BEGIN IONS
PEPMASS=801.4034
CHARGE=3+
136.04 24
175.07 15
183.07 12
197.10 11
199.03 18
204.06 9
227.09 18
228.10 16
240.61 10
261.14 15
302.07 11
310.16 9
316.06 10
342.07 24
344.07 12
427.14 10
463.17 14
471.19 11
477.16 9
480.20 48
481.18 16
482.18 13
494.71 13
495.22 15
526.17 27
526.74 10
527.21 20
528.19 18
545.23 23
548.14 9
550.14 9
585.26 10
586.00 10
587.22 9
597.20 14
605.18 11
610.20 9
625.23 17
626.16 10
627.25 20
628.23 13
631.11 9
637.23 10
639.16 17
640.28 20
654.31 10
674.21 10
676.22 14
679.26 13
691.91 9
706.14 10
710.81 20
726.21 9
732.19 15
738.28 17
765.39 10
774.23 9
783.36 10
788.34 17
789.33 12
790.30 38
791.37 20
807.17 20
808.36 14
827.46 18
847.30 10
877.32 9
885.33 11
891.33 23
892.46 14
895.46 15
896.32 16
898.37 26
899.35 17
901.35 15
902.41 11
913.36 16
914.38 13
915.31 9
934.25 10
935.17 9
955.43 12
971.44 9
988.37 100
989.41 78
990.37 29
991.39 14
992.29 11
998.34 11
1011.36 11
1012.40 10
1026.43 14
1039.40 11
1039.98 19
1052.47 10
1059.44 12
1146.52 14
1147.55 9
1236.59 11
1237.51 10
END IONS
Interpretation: VPLWEIC[Carbamidomethyl]LSSASAPTYFPAHR (99%)
Mods: carbamidomethylation on C7; Chemical formula: C111H164N28O30S; Theoretical neutral mass: 2401.1889 Da; Explained intensity: 36%; Cleavages seen: 14 of 20; Taxon: Trichodesmium erythraeum; Observed mass: 2401.188 Da; Order not shown by the fragments: V1-P2, W4-E5, S9-A11, P18-H20
Peak annotations:
175.07 → y1+ +R
480.20 → y4+ +PAH
627.25 → y5+ +F
790.30 → y6+ +Y
891.33 → y7+ +T
988.37 → y8+ +P
1059.44 → y9+ +A
1146.52 → y10+ +S
197.10 → b2+ +VP
310.16 → b3+ +L
625.23 → b5+ +WE
738.28 → b6+ +I
898.37 → b7+ +C[Carbamidomethyl]
1011.36 → b8+ +L
463.17 → y4-NH3+
610.20 → y5-NH3+
136.04 → immonium Y
481.18 → y4+ isotope
791.37 → y6+ isotope
892.46 → y7+ isotope
899.35 → b7+ isotope
989.41 → y8+ isotope
1147.55 → y10+ isotope

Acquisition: Sample origin: Trichodesmium erythraeum IMS101. Recorded for this sample: strain: IMS101. Enzymatic digestion was performed using trypsin. The experiment used Orbitrap Fusion as its mass spectrometer. The fragment scans are low resolution (about ±0.5 m/z).